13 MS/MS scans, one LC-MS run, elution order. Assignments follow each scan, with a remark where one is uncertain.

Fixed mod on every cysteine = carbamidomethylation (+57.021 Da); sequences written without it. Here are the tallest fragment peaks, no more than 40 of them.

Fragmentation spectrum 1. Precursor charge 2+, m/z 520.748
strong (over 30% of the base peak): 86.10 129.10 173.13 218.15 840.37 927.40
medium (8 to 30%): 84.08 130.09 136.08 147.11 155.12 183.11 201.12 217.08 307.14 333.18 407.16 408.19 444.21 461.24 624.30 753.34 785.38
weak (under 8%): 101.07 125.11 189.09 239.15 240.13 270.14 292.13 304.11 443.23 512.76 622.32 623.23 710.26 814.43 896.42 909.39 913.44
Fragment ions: 147.11 y1 | 218.15 y2 | 333.18 y3 | 461.24 y4 | 624.30 y5 | 753.34 y6 | 840.37 y7 | 927.40 y8 | 201.12 b2 | 129.10 y1-H2O | 130.09 y1-NH3 | 443.23 y4-H2O | 444.21 y4-NH3 | 909.39 y8-H2O | 183.11 b2-H2O | 270.14 b3-H2O | 173.13 a2 | 189.09 internal SE-CO | 217.08 internal SE | 292.13 internal YQ | 304.11 internal SSE | 407.16 internal YQN[Deamidated] | 84.08 imm(K-NH3) | 86.10 imm(L/I) | 101.07 imm(Q) | 136.08 imm(Y)
First choice: LSSEYQN[Deamidated]AK, probability 99%
Neutral mass: 1039.481 Da | Order not shown by the fragments: none

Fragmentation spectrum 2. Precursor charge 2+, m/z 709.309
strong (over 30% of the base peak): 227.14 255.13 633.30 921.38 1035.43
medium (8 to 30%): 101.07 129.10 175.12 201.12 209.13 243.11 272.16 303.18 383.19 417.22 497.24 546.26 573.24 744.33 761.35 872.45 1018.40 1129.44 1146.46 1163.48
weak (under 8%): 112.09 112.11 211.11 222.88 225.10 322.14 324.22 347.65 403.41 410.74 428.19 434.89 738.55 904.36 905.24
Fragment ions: 175.12 y1 | 303.18 y2 | 417.22 y3 | 546.26 y4 | 633.30 y5 | 761.35 y6 | 921.38 y7 | 1035.43 y8 | 1163.48 y9 | 255.13 b2 | 383.19 b3 | 497.24 b4 | 744.33 y6-NH3 | 904.36 y7-NH3 | 1018.40 y8-NH3 | 1146.46 y9-NH3 | 573.24 y9-H2O^2+ | 227.14 a2 | 243.11 internal QN | 101.07 imm(Q) | 112.09 imm(R-NH3)
First choice: [Delta:H(2)C(2)]-DLQNCQSENQR, probability 90%
Neutral mass: 1416.603 Da | Order not shown by the fragments: D1-L2

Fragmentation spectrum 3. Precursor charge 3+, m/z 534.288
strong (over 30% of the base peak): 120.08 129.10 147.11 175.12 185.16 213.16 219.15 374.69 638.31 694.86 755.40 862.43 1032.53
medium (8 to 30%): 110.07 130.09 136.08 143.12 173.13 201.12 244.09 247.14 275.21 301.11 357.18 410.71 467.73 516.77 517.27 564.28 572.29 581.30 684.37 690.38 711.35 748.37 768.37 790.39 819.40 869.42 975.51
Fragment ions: 147.11 y1 | 275.21 y2 | 690.38 y6 | 862.43 y8 | 975.51 y9 | 1032.53 y10 | 516.77 y10^2+ | 638.31 y12^2+ | 694.86 y13^2+ | 213.16 b2 | 129.10 y1-H2O | 130.09 y1-NH3 | 572.29 y11-H2O^2+ | 185.16 a2 | 244.09 internal NQ[Deamidated] | 301.11 internal NQ[Deamidated]G | 357.18 internal INQ[Deamidated]
First choice: IVINQ[Deamidated]GLGDATQDKK, probability 50%; alternatively IVIN[Deamidated]QGLGDATQDKK, probability 45%
The site of the modification is ambiguous.
Neutral mass: 1599.842 Da

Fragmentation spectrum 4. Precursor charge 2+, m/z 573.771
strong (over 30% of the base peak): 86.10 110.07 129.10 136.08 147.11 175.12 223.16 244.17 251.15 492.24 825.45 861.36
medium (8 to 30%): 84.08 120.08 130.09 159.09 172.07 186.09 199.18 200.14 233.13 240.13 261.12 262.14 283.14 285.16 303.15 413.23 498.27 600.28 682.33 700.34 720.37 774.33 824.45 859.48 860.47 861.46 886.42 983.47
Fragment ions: 147.11 y1 | 262.14 y2 | 498.27 y4 | 700.34 y5 | 886.42 y6 | 983.47 y7 | 492.24 y7^2+ | 261.12 b2 | 129.10 y1-H2O | 130.09 y1-NH3 | 682.33 y5-H2O | 233.13 a2 | 84.08 imm(K-NH3) | 110.07 imm(H) | 136.08 imm(Y) | 159.09 imm(W)
First choice: YPWW[Oxidation]HVDK, probability 75%
Neutral mass: 1145.527 Da

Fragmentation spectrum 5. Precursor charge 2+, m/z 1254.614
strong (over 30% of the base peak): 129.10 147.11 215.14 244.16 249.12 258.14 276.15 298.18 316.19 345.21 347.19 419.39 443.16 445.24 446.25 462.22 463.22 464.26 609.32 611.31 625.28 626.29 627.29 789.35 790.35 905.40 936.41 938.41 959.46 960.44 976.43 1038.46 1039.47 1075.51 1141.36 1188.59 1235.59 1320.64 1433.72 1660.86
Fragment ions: 147.11 y1 | 244.16 y2 | 345.21 y3 | 1320.64 y13 | 1433.72 y14 | 1660.86 y17 | 258.14 b2 | 905.40 b8 | 976.43 b9 | 1075.51 b10 | 1188.59 b11 | 129.10 a1
First choice: [Carbamyl]-ITESMDKGAVITLNEGGEGFATPK, probability 25%
Neutral mass: 2507.213 Da

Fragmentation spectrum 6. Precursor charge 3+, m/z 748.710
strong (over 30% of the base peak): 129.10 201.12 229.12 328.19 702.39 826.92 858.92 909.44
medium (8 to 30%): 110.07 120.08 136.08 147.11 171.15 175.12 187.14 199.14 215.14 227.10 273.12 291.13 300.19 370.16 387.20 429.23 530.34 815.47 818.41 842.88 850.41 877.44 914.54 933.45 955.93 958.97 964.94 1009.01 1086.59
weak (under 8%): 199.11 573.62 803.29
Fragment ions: 175.12 y1 | 530.34 y4 | 702.39 y6 | 815.47 y7 | 914.54 y8 | 1086.59 y10 | 858.92 y15^2+ | 909.44 y16^2+ | 958.97 y17^2+ | 229.12 b2 | 328.19 b3 | 826.92 y15-CH4SO^2+ | 850.41 y15-NH3^2+ | 877.44 y16-CH4SO^2+ | 201.12 a2 | 300.19 a3 | 171.15 internal VV-CO | 199.11 internal TP | 199.14 internal VV | 370.16 internal PE[Methyl]E | 429.23 internal EVVT
First choice: VEVVTPE[Methyl]ENM[Oxidation]GDVIGDLNKR, probability 45%; alternatively VEVVTPEE[Methyl]NM[Oxidation]GDVIGDLNKR, probability 45%
The site of the modification is ambiguous.
Neutral mass: 2243.108 Da

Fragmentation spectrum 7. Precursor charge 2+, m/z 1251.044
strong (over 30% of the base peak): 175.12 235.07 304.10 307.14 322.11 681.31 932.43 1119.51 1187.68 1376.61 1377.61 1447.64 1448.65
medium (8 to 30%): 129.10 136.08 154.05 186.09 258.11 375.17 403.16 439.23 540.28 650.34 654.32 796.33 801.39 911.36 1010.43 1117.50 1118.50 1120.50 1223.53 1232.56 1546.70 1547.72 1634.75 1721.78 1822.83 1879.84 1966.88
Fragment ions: nothing assigned
First choice: no confident match
Neutral mass: 2500.073 Da

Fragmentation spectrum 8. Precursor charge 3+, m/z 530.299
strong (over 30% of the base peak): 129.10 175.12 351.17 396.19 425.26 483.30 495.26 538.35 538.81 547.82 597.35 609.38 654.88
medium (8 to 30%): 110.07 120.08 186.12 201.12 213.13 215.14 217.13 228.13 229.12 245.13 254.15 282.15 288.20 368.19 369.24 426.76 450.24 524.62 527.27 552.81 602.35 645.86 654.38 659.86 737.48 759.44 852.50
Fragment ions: 175.12 y1 | 288.20 y2 | 425.26 y3 | 213.13 y3^2+ | 538.35 y4 | 609.38 y5 | 737.48 y6 | 369.24 y6^2+ | 852.50 y7 | 426.76 y7^2+ | 483.30 y8^2+ | 547.82 y9^2+ | 597.35 y10^2+ | 654.38 y11^2+ | 282.15 b3 | 396.19 b4 | 495.26 b5 | 538.81 y9-H2O^2+ | 645.86 y11-NH3^2+ | 254.15 a3 | 368.19 a4 | 524.62 p-NH3^3+ | 201.12 internal VE-CO | 228.13 internal LN | 229.12 internal VE | 110.07 imm(H) | 654.88 y11^2+ isotope
First choice: [Glu->pyro-Glu]-EGLNVELDKAIHLR, probability 75%
Neutral mass: 1587.875 Da

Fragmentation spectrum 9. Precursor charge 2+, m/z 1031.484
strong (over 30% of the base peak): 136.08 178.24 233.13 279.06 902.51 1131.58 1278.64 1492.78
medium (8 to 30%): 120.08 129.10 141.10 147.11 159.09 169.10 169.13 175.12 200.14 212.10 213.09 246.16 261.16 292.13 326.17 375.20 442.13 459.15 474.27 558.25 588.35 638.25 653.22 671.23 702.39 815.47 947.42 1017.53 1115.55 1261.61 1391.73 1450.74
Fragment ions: 175.12 y1 | 246.16 y2 | 588.35 y5 | 702.39 y6 | 815.47 y7 | 902.51 y8 | 1017.53 y9 | 1131.58 y10 | 1278.64 y11 | 1391.73 y12 | 1492.78 y13 | 279.06 b2 | 442.13 b3 | 671.23 b5 | 1261.61 y11-NH3 | 653.22 b5-H2O | 292.13 internal YQ | 120.08 imm(F) | 136.08 imm(Y)
First choice: M[Dioxidation]DYQTLFNDSINQTLAR, probability 85%
Neutral mass: 2060.953 Da | Order not shown by the fragments: M1-D2, Q13-L15

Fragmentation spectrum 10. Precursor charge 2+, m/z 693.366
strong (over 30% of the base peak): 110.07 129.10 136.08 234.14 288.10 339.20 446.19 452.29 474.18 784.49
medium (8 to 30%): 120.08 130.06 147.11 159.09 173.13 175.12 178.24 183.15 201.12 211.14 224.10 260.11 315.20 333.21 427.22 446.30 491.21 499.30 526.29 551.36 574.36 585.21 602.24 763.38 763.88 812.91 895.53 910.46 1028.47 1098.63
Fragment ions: 147.11 y1 | 234.14 y2 | 333.21 y3 | 446.30 y4 | 574.36 y5 | 784.49 y7 | 1098.63 y9 | 288.10 b2 | 474.18 b3 | 602.24 b4 | 129.10 y1-H2O | 315.20 y3-H2O | 895.53 y8-NH3 | 224.10 b2-CH4SO | 585.21 b4-NH3 | 260.11 a2 | 446.19 a3 | 183.15 internal PI-CO | 211.14 internal PI | 339.20 internal QPI | 452.29 internal PIQL | 551.36 internal PIQLV | 159.09 imm(W)
First choice: [Delta:H(2)C(2)]-M[Oxidation]NWQPIQLVSK, probability 85%
Neutral mass: 1384.717 Da | Order not shown by the fragments: M1-N2, P5-I6

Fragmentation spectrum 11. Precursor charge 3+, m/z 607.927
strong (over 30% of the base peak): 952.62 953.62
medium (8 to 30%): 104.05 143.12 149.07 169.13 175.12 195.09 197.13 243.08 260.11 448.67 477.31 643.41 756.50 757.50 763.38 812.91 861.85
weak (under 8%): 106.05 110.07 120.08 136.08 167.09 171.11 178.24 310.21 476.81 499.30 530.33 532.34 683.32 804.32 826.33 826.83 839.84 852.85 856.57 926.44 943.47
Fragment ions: 175.12 y1 | 926.44 y7 | 826.33 y14^2+ | 861.85 y15^2+ | 171.11 b2 | 852.85 y15-H2O^2+ | 143.12 a2 | 104.05 imm(M) | 136.08 imm(Y) | 826.83 y14^2+ isotope
First choice: VAGDDLTADIQEYMSR with a potassium ion in place of a proton (+37.956 Da) (unlocalised), probability 40%
Neutral mass: 1820.759 Da

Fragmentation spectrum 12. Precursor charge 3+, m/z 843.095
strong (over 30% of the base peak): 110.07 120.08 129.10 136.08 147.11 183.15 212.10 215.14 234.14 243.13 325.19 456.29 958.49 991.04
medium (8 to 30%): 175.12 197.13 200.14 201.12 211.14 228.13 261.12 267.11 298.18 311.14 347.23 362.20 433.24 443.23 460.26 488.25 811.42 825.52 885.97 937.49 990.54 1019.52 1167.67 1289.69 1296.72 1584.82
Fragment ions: 147.11 y1 | 234.14 y2 | 347.23 y3 | 811.42 y7 | 958.49 y8 | 261.12 b2 | 488.25 b4 | 129.10 y1-H2O | 460.26 a4 | 325.19 internal PNL | 120.08 imm(F) | 136.08 imm(Y)
First choice: YPNLYFIALN[Deamidated]DNKFTTFDLSK with an M+2 precursor, probability 35%; alternatively YPNLYFIALNDN[Deamidated]KFTTFDLSK with an M+2 precursor, probability 30%; alternatively YPNLYFIALNDNKFTTFDLSK with an M+3 precursor, probability 15%; alternatively YPN[Deamidated]LYFIALNDNKFTTFDLSK with an M+2 precursor, probability 5%
Either deamidation, or the instrument picked a heavier isotope.
Neutral mass: 2526.263 Da (M+2 peak)

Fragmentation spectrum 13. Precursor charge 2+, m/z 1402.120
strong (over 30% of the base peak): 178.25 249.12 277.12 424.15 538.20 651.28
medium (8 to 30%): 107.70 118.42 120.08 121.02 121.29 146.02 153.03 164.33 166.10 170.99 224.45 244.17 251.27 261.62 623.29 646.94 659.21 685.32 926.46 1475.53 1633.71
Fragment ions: 685.32 y5 | 926.46 y7 | 1633.71 y13 | 277.12 b2 | 424.15 b3 | 538.20 b4 | 651.28 b5 | 249.12 a2 | 623.29 a5
First choice: [Delta:H(2)C(2)]-SYM[Oxidation]NICFVLNDEYADLQDEFFK, probability 40%
Neutral mass: 2802.225 Da

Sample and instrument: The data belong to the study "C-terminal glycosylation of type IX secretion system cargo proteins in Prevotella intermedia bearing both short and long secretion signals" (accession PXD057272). The sample derives from Prevotella intermedia ATCC 25611 = DSM 20706. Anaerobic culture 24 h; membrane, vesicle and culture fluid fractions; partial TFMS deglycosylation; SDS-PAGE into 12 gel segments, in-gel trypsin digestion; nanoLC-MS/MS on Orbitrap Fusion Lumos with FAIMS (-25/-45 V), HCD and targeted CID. Digestion of the proteins employed trypsin. Instrument for these spectra: Orbitrap Fusion Lumos.